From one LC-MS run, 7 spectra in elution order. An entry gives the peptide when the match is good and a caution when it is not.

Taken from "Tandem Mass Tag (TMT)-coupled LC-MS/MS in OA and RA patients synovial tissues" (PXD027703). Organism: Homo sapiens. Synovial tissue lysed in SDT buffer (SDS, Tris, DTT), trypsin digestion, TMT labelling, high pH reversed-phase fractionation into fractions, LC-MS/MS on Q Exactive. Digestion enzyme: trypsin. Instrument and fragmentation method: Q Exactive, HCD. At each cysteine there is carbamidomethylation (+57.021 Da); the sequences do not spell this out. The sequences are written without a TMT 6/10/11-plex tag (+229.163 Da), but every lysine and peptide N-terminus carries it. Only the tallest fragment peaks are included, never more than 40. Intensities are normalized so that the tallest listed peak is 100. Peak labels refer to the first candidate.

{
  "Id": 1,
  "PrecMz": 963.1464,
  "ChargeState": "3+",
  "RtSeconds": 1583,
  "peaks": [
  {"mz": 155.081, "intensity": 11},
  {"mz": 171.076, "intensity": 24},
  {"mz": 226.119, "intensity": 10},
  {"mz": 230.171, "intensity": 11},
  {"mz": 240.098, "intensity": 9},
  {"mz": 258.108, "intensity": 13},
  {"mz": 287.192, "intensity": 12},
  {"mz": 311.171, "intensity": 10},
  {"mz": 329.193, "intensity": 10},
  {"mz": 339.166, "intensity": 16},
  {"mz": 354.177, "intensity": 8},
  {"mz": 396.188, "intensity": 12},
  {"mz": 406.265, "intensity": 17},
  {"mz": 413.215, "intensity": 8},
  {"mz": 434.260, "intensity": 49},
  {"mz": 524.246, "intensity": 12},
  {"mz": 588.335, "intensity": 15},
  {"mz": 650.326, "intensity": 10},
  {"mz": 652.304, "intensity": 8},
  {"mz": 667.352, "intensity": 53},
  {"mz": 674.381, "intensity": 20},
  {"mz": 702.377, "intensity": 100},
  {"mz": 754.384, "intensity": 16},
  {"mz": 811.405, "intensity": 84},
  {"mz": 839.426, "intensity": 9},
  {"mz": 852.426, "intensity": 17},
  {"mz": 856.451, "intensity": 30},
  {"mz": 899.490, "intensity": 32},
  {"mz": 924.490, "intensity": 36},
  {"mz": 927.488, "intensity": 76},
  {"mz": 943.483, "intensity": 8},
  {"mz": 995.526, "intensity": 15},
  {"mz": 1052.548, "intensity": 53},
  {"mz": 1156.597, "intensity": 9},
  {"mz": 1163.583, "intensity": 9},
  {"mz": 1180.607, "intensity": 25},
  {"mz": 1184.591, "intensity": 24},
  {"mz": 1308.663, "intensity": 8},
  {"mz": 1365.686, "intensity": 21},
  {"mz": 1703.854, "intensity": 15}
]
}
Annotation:
ion	m/z
y3	329.19
y7	667.35
y8	754.38
y9	811.41
y10	924.49
y11	995.53
y12	1052.55
y13	1180.61
y14	1308.66
y15	1365.69
y19	1703.85
y19^2	852.43
b1	287.19
b2	434.26
b4	588.34
b5	702.38
b7	856.45
b8	927.49
b11	1184.59
y7-NH3	650.33
y13-NH3	1163.58
b7-NH3	839.43
a2	406.27
a5	674.38
a8	899.49
a11	1156.60
internal-PG	155.08
internal-P[Oxidation]G	171.08
internal-PGA	226.12
internal-P[Oxidation]GS-H2O	240.10
internal-P[Oxidation]GS	258.11
internal-PGAP[Oxidation]	339.17
internal-PAGQ	354.18
internal-PGAP[Oxidation]G	396.19
internal-P[Oxidation]GPAGQ	524.25
tag ion	230.17
Match: GFPGNPGAP[Oxidation]GSP[Oxidation]GPAGQQGAIGSP[Oxidation]GPAGPR
How sure: 65%

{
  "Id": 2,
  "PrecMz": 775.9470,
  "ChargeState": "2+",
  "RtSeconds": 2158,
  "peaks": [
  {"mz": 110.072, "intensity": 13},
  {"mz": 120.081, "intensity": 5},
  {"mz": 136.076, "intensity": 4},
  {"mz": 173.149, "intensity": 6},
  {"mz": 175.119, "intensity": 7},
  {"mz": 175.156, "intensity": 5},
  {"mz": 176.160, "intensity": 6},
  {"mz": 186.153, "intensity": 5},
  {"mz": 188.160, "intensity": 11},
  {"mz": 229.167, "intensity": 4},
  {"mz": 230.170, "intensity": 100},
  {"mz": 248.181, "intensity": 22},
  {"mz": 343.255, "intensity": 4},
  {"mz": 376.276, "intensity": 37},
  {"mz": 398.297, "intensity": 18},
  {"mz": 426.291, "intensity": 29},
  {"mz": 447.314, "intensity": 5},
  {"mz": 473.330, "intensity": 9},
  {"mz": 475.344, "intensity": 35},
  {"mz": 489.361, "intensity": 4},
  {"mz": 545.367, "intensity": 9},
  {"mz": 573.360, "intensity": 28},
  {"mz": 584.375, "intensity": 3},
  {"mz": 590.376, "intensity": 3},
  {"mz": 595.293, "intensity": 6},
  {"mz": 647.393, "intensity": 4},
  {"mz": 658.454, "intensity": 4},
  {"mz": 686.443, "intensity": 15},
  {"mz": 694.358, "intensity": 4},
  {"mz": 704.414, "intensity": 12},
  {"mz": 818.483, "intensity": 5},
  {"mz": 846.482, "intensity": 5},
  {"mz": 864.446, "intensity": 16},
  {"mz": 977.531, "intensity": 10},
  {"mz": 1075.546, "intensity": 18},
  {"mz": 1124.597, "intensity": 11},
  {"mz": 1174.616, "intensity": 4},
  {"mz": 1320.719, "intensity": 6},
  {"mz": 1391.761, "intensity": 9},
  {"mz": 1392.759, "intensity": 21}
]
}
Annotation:
ion	m/z
y1	376.28
y2	475.34
y3	590.38
y4	647.39
y5	704.41
y6	864.45
y7	977.53
y8	1124.60
b2	426.29
b3	573.36
b4	686.44
b5	846.48
b8	1075.55
b9	1174.62
a2	398.30
a3	545.37
a4	658.45
a5	818.48
imm. F	120.08
tag ion	230.17
Match: PVFLCGGDVK isolated at M+1
How sure: 90%

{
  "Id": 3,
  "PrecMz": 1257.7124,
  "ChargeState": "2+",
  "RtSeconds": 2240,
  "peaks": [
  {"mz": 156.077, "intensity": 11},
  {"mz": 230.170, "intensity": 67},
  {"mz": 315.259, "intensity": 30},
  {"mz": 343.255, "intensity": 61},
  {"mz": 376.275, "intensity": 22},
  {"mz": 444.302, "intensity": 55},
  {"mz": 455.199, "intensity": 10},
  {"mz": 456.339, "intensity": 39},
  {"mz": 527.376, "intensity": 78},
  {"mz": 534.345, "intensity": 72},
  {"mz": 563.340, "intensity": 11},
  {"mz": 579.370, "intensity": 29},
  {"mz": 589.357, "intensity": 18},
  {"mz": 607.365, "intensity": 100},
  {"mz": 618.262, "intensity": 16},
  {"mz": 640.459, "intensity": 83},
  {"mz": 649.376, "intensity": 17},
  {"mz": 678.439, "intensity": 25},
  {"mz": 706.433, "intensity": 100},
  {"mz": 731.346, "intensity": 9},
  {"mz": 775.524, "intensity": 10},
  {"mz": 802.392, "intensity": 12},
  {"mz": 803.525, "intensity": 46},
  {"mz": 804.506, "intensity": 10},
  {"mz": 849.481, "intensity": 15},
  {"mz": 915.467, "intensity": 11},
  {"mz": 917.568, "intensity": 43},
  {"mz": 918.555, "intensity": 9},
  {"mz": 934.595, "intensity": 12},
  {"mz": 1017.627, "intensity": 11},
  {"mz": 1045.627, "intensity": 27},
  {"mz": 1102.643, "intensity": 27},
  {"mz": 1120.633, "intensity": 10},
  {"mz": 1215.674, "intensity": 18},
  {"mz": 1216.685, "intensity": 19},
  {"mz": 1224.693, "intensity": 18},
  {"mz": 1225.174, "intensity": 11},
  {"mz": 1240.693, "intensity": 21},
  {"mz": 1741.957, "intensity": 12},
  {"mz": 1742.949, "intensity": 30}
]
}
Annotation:
ion	m/z
y1	376.28
y3	534.35
y4	649.38
y6	849.48
b1	343.26
b2	444.30
b3	607.37
b4	706.43
b7	1017.63
y10-CH4SO	1215.67
y16-CH4SO	1741.96
b3-H2O	589.36
a1	315.26
a3	579.37
a4	678.44
tag ion	230.17
y10-CH4SO iso1	1216.69
y16-CH4SO iso1	1742.95
Match: ITYVPITGGTPSM[Oxidation]VTVDGTK isolated at M+3
How sure: 65%
Could also be: ITYVPITGGTP[Oxidation]SMVTVDGTK isolated at M+3, probability 15%
Source protein: Tenascin (TNC, P24821)

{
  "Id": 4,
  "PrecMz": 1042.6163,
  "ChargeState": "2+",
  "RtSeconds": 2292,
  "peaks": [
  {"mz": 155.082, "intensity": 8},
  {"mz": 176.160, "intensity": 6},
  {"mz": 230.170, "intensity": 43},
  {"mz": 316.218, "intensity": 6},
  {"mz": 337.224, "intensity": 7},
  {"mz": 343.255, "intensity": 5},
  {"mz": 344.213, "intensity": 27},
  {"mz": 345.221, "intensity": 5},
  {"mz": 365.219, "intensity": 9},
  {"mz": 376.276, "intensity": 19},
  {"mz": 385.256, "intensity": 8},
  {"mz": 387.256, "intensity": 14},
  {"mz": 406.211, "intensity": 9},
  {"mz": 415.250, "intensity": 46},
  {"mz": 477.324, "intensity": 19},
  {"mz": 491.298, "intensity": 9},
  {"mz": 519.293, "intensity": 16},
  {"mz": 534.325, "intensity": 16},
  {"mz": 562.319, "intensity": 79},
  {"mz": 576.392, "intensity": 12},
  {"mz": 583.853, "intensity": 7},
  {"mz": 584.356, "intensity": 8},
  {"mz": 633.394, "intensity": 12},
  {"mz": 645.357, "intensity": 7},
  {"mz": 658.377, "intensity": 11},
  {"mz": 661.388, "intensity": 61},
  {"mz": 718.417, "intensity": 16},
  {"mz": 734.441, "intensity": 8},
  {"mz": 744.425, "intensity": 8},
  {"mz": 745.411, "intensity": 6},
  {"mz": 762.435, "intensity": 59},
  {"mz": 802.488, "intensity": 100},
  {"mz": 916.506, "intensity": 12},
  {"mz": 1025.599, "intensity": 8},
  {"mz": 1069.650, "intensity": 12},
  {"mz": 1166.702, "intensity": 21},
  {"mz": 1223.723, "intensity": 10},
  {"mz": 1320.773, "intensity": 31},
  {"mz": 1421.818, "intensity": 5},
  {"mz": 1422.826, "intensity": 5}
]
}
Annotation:
ion	m/z
y1	376.28
y2	477.32
y3	576.39
y5	802.49
y8	1069.65
y9	1166.70
y9^2	583.85
y10	1223.72
y11	1320.77
y12	1421.82
b1	344.21
b2	415.25
b3	562.32
b4	661.39
b5	762.44
b7	916.51
b5-H2O	744.43
b5-NH3	745.41
a1	316.22
a2	387.26
a3	534.33
a4	633.39
a5	734.44
internal-PG	155.08
internal-PPGI	365.22
internal-PGPPG	406.21
internal-PGPPGI	519.29
tag ion	230.17
y9^2 iso1	584.36
y12 iso1	1422.83
Match: NAFVTPGPPGIPEVTK isolated at M+2
How sure: 90%
Source protein: Titin (TTN, Q8WZ42)

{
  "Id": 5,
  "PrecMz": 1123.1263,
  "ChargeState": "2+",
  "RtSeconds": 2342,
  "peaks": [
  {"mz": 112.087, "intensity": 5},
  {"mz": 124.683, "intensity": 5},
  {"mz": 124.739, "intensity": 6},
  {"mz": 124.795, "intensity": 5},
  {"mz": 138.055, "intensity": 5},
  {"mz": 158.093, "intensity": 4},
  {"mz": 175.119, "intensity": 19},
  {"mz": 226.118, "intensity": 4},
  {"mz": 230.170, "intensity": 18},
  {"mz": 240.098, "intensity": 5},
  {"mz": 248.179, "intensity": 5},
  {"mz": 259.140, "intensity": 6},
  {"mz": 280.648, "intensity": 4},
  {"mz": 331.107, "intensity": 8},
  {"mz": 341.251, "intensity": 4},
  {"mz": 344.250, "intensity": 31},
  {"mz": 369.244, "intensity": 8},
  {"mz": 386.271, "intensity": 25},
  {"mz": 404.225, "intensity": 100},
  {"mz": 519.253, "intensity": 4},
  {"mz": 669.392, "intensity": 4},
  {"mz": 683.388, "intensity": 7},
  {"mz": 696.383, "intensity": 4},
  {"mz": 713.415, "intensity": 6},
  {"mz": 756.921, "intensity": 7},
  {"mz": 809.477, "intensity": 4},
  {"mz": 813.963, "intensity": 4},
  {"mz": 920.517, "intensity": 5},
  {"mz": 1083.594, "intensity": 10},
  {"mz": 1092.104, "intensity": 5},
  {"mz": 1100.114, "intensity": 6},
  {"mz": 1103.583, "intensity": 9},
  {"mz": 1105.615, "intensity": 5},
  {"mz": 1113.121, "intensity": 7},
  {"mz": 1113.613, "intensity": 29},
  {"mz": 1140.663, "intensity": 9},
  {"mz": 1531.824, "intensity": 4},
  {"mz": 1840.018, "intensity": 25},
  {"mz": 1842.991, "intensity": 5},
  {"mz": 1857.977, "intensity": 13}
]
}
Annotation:
ion	m/z
y1	175.12
y4	404.23
y5	519.25
y10	1103.58
y17	1857.98
b1	386.27
b4	713.42
b8	1140.66
b10^2	683.39
b11^2	756.92
b14	1840.02
b14^2	920.52
y1-NH3	158.09
y2-NH3	259.14
b4-NH3	696.38
b5-NH3	809.48
precursor-H2O^2	1113.12
precursor-NH3^2	1113.61
internal-PQ	226.12
imm. R-NH3	112.09
tag ion	230.17
Match: RPTELLSNPQFIVDGATR isolated at M+2
How sure: 90%
Source protein: Calpain-1 catalytic subunit (CAPN1, P07384)

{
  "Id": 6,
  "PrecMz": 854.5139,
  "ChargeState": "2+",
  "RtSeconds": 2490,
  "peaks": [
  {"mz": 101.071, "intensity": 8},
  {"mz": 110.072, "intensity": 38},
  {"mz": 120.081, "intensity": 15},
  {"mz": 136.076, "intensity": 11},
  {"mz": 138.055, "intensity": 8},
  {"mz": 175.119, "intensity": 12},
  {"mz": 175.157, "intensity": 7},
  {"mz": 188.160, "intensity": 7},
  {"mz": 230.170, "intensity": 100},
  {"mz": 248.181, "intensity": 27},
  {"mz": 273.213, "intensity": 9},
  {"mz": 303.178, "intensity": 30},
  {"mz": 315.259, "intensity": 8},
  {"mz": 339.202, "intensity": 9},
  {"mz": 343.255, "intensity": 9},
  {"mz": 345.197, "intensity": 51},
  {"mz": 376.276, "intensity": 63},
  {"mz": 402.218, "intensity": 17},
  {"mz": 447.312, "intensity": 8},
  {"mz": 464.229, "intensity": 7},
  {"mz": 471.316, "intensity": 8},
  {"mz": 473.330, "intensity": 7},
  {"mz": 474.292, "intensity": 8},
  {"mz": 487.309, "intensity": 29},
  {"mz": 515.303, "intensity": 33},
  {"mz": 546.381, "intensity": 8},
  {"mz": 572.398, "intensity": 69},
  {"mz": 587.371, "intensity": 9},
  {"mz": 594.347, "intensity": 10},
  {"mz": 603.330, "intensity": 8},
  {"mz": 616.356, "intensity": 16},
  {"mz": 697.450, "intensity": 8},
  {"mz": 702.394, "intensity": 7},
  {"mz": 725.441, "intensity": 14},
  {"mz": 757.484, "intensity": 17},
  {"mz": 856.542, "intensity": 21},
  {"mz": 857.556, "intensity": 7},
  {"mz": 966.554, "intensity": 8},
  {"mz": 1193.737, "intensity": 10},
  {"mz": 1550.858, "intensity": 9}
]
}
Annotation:
ion	m/z
y1	376.28
y3	572.40
b1	345.20
b2	402.22
b3	515.30
b5	725.44
y6-NH3	966.55
b4-H2O	594.35
a3	487.31
a5	697.45
internal-PIQ	339.20
imm. Q	101.07
tag ion	230.17
Match: N[Deamidated]GIPIQPWPVK
How sure: 99%
Source protein: 2'-5'-oligoadenylate synthase 3 (OAS3, Q9Y6K5)

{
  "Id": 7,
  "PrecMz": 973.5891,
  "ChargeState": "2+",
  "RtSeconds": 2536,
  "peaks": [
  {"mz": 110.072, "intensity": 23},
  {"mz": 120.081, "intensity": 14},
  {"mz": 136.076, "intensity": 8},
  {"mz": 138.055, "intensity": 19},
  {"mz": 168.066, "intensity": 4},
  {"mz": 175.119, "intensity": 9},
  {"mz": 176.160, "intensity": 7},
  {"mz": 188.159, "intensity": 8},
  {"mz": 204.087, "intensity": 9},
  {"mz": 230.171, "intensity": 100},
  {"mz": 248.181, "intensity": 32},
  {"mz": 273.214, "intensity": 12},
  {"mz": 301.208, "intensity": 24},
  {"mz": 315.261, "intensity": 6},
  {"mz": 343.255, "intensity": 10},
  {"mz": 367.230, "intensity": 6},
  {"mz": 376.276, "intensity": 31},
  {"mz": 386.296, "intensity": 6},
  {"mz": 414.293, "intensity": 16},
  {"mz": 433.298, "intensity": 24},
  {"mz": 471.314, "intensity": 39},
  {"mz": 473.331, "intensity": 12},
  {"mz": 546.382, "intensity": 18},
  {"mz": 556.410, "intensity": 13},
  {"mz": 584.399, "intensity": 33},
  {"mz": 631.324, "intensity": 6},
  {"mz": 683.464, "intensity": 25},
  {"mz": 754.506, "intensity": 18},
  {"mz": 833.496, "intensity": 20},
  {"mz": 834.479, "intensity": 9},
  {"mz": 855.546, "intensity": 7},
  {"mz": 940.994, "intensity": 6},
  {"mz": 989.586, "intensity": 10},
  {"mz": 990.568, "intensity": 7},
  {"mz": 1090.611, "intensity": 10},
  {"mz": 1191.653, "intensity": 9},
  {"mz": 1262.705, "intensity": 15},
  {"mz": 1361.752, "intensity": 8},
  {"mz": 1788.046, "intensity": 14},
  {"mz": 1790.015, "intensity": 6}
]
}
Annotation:
ion	m/z
y1	376.28
y2	433.30
y3	546.38
y6	833.50
y8	989.59
y11	1262.71
b1	301.21
b2	414.29
b3	471.31
b4	584.40
b5	683.46
b6	754.51
b7	855.55
a1	273.21
a2	386.30
tag ion	230.17
Match: ALGIVATTGVGTEIGK isolated at M+1
How sure: 99%
Source protein: Sarcoplasmic/endoplasmic reticulum calcium ATPase 1 (ATP2A1, O14983)